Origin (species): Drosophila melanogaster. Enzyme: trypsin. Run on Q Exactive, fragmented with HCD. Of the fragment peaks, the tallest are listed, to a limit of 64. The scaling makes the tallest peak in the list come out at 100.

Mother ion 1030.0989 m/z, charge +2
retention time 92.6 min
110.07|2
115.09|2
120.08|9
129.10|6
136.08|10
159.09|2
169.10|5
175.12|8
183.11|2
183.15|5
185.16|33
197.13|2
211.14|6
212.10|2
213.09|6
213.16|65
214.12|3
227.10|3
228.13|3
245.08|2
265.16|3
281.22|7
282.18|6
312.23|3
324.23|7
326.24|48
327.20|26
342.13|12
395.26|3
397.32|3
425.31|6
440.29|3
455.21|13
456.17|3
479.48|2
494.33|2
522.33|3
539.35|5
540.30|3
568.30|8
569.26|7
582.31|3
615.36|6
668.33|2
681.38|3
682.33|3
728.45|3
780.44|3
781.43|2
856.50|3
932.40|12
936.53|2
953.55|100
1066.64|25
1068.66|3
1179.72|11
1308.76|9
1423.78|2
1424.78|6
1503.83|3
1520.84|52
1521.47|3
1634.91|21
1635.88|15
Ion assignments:
y(1) +R	175.12
y(5)	615.36
y(6) +L	728.45
y(7) +Q	856.50
y(8) +P	953.55
y(9) +L	1066.64
y(10) +L	1179.72
y(11) +E	1308.76
y(12) +D	1423.78
y(13) +P	1520.84
y(14) +N	1634.91
b(2) +LV	213.16
b(3) +L	326.24
b(4) +V	425.31
b(5) +N	539.35
y(8)-NH3	936.53
y(13)-NH3	1503.83
b(5)-NH3	522.33
a(2)	185.16
a(4)	397.32
int. LP-CO	183.15
int. LP	211.14
int. NP	212.10
int. PD	213.09
int. VN	214.12
int. DE	245.08
int. VLV	312.23
int. LLP	324.23
int. LVN	327.20
int. PDE	342.13
int. PDEL	455.21
int. PDELL	568.30
Suggested sequence: LVLVNPDELLPQLQQALR
Probability correct: 0.99
Precursor mass error: -0.2 ppm
Intensity explained: 78%
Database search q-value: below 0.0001
From protein: Cullin-associated NEDD8-dissociated protein 1 (Cand1, Q9VKY2)
Residues: 974-991
Neutral mass: 2058.183 Da